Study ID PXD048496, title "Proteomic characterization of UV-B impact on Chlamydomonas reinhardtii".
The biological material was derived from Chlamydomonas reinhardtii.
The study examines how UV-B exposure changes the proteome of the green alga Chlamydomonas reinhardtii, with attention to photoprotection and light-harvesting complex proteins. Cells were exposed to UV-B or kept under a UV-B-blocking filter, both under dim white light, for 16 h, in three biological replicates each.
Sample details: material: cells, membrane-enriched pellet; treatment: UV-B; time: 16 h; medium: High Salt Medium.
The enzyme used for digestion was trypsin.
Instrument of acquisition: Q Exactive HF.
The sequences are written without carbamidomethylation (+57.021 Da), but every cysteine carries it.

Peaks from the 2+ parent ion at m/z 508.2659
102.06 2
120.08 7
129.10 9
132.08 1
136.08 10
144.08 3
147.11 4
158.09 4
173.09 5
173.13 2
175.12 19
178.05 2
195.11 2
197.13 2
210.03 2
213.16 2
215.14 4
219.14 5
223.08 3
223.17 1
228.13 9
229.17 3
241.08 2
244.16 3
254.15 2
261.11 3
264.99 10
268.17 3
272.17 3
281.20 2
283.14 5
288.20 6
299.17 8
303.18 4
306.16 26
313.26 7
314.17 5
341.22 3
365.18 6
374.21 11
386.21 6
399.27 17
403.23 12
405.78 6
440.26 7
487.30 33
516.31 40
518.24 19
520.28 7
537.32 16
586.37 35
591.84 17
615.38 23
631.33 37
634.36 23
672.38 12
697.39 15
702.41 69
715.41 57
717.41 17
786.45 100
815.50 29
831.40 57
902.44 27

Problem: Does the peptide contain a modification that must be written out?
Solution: No modification to report.

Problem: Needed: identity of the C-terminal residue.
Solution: Residue: arginine (R).

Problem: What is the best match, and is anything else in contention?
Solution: LAAEIPDMR 98%

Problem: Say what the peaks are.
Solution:
y7 831.40
y5 631.33
y8 902.44
y2 306.16
y4 518.24
y1 175.12
int(AEI) 314.17
y1-NH3 158.09
Imm-E 102.06
Likely co-fragmented peptide: NLAEVIAAGR/2 at m/z 507.29, with b2 228.13, b3 299.17, y3 303.18, y4 374.21, y5 487.30, y6 586.37, y7 715.41, y8 786.45